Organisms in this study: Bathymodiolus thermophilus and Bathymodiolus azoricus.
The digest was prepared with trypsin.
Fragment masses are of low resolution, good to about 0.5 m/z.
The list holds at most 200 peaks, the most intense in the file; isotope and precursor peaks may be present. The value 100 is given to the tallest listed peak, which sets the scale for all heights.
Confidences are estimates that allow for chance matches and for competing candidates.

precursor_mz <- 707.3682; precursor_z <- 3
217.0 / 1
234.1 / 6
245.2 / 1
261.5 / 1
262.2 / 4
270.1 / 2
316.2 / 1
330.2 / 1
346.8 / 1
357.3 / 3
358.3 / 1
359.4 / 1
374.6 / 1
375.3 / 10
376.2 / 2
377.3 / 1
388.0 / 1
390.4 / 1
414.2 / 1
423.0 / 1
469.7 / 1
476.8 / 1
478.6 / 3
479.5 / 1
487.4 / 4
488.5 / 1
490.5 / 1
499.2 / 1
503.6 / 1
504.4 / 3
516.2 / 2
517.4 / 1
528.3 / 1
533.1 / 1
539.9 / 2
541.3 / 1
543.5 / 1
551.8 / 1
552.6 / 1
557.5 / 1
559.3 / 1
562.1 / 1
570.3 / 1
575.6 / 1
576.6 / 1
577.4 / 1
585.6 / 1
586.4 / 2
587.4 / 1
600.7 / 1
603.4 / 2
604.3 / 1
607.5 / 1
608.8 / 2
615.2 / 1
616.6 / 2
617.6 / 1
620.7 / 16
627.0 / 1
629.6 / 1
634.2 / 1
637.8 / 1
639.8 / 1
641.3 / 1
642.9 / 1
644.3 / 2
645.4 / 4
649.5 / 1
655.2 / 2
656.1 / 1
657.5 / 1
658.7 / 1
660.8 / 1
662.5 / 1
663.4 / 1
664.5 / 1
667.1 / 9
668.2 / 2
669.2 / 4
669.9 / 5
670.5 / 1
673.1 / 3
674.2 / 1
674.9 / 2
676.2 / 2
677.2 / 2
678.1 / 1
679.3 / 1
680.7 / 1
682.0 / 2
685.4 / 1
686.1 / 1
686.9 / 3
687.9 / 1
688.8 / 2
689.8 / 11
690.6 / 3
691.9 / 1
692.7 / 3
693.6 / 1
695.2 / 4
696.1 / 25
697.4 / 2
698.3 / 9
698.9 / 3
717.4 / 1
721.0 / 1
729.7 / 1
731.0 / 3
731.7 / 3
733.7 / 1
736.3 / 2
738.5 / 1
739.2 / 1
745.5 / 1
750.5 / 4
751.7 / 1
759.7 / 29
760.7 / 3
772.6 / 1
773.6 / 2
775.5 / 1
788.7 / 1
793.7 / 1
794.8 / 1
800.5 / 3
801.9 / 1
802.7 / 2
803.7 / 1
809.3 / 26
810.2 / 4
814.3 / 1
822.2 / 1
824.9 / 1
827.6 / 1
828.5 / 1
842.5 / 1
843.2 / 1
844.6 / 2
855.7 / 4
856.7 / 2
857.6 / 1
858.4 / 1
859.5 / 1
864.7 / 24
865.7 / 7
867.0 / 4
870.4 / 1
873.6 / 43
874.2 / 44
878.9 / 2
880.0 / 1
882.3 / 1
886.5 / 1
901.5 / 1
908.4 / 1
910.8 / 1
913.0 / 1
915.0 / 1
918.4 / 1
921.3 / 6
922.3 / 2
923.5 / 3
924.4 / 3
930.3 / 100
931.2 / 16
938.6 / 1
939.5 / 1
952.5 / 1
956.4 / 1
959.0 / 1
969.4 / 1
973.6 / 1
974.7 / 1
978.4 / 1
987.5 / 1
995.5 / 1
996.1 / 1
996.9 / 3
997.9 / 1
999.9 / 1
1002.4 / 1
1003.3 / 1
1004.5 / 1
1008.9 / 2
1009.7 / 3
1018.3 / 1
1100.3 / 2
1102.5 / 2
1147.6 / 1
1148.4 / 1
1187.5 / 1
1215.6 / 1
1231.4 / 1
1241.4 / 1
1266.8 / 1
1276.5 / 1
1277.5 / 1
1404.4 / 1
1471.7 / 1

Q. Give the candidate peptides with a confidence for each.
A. {"NFIEVGKTEEEQAEQIKK": "very strong"}

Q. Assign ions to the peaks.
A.
| m/z | ion |
|---|---|
| 234.1 | a2 |
| 262.2 | b2 |
| 357.3 | b3-H2O |
| 375.3 | b3 |
| 376.2 | b3 M+1 |
| 504.4 | b4 |
| 620.7 | y16+++ |
| 645.4 | y5 |
| 667.1 | y11++ |
| 698.3 | y6-H2O |
| 731.0 | y12++ |
| 750.5 | y13-H2O++ |
| 759.7 | y13++ |
| 809.3 | y14++ |
| 844.6 | y7 |
| 864.7 | y15-H2O++ |
| 867.0 | b15++ |
| 873.6 | y15++ |
| 923.5 | b16++ |
| 930.3 | y16++ |
| 1102.5 | y9 |

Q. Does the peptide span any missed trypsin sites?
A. Yes; the enzyme missed 2, after K7 and K17.

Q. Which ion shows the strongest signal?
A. At m/z 930.3: y16++, corresponding to the last 16 residues (IEVGKTEEEQAEQIKK), charge 2+.